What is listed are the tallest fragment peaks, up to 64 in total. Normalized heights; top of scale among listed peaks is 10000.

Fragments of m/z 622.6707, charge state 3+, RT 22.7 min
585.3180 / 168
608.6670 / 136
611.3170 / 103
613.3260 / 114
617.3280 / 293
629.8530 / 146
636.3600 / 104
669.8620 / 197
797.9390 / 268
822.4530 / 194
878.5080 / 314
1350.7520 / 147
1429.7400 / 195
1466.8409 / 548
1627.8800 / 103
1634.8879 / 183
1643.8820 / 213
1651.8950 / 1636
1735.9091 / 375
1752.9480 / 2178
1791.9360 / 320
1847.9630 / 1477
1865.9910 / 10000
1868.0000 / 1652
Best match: [Acetyl]-ATGQKLMRAIRVFEFG (fairly confident, 90%)
Chemical formula: C84H136N24O22S
Calculated mass: 1864.9982 Da
Matched intensity: 76%
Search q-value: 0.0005
From protein: Quinone oxidoreductase (Cryz, P47199)
Residues whose order the peaks leave open: M7-E14, F15-G16
Ion assignments:
613.3260 → y10 2+
669.8620 → y11 2+ +L
1466.8409 → y12 +K
797.9390 → y13 2+ +Q
1651.8950 → y14 +G
1752.9480 → y15 +T
1643.8820 → b14
822.4530 → b14 2+
1634.8879 → y14-NH3
1735.9091 → y15-NH3
1350.7520 → b12-NH3
1865.9910 → precursor

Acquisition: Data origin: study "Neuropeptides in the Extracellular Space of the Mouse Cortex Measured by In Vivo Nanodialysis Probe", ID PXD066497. Sample source (organism): Mus musculus. Neuropeptides in the extracellular space of mouse primary somatosensory cortex were sampled in vivo with a membrane-free silicon nanodialysis probe and analysed by LC-MS (DDA-PASEF discovery, PRM-PASEF targeted). Somatosensory cortex tissue extracts were analysed by DDA to build a spectral library and to compare peptides with local mRNA expression. Protease treatment was omitted before the peptides were measured. Acquired on timsTOF Pro.